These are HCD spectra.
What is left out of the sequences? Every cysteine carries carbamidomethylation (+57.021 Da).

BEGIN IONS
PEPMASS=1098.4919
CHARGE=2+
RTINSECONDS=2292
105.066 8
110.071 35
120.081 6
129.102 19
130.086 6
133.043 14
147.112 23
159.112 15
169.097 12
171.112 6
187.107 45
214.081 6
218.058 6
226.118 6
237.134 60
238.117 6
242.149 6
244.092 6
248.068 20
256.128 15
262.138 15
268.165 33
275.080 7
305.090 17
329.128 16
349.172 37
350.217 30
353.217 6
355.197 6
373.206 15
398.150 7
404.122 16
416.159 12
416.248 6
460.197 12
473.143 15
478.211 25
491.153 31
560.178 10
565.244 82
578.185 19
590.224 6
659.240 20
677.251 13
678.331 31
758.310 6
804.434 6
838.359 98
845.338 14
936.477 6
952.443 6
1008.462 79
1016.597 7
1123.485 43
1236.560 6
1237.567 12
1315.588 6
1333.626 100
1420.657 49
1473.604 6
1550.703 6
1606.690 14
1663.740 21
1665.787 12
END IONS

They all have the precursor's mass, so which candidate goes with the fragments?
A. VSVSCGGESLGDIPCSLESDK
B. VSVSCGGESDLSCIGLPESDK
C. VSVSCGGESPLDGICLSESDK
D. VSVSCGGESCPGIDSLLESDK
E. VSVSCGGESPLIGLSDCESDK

Select C (VSVSCGGESPLDGICLSESDK). b and y ions matched in the spectrum: 11 for A, 9 for B, 14 for C, 9 for D and 11 for E.

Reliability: high, 99%
Fragment assignments:
y1	147.112
y2	262.138
y3	349.172
y4	478.211
y5	565.244
y6	678.331
y7	838.359
y9	1008.462
y10	1123.485
y12	1333.626
y13	1420.657
y16	1663.740
b2	187.107
b4	373.206
y1-18	129.102
y1-17	130.086
y4-18	460.197
b2-18	169.097
b3-18	268.165
b4-18	355.197
b8-18	758.310
b9-18	845.338
a2	159.112
internal GI	171.112
internal CG	218.058
internal GGE	244.092
internal SC	248.068
internal CGG	275.080
internal SCG	305.090
internal CGGE	404.122
Imm-C(cam)	133.043